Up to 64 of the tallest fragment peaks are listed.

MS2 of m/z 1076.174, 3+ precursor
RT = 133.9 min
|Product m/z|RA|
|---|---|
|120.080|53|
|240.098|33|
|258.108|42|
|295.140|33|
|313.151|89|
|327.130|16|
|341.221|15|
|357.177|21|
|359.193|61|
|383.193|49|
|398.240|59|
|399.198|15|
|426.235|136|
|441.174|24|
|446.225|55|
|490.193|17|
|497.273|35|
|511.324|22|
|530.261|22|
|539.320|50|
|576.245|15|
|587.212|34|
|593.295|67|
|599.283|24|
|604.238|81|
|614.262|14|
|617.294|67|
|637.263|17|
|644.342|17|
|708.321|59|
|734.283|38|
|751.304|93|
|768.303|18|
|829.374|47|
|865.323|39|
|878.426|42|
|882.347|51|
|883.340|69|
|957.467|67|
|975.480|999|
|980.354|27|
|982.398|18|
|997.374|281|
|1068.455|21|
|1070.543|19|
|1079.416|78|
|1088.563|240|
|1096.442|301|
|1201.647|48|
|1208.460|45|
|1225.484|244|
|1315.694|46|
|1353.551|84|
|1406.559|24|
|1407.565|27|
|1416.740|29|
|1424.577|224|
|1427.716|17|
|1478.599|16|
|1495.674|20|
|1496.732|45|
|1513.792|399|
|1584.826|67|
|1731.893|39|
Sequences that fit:
- NPDNYFMDVEQAAFAPTNIIPGLDFSPDK [very strong, 99%]
PTMs: none | Monoisotopic mass: 3225.4965 Da | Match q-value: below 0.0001 | From protein: Catalase (katA, Q99UE2) | Position in protein: 302-330 | Species: Staphylococcus aureus | Observed mass: 3225.500 Da
Identified fragments:
mz,ion
120.080,Imm-F
240.098,int. EQ-H2O
258.108,int. EQ
295.140,int. PTN-H2O
313.151,int. PTN
327.130,b(3)+
341.221,int. NII
357.177,int. VEQ
359.193,y(3)+
383.193,int. PGLD
426.235,int. PTNI
441.174,b(4)+
446.225,y(4)+
490.193,int. PDNY
530.261,int. PGLDF
539.320,int. PTNII
576.245,a(5)+
587.212,b(5)-NH3+
593.295,y(5)+
604.238,b(5)+
617.294,int. PGLDFS
637.263,int. PDNYF
708.321,y(6)+
734.283,b(6)-NH3+
751.304,b(6)+
768.303,int. PDNYFM
865.323,b(7)-NH3+
878.426,y(8)+
882.347,b(7)+
957.467,y(9)-H2O+
975.480,y(9)+
980.354,b(8)-NH3+
997.374,b(8)+
1079.416,b(9)-NH3+
1088.563,y(10)+
1096.442,b(9)+
1201.647,y(11)+
1208.460,b(10)-NH3+
1225.484,b(10)+
1315.694,y(12)+
1353.551,b(11)+
1406.559,b(12)-H2O+
1407.565,b(12)-NH3+
1416.740,y(13)+
1424.577,b(12)+
1478.599,b(13)-NH3+
1513.792,y(14)+
1584.826,y(15)+
1731.893,y(16)+

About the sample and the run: Taxon: Staphylococcus aureus. Enzyme: trypsin. Measured on Orbitrap Fusion Lumos.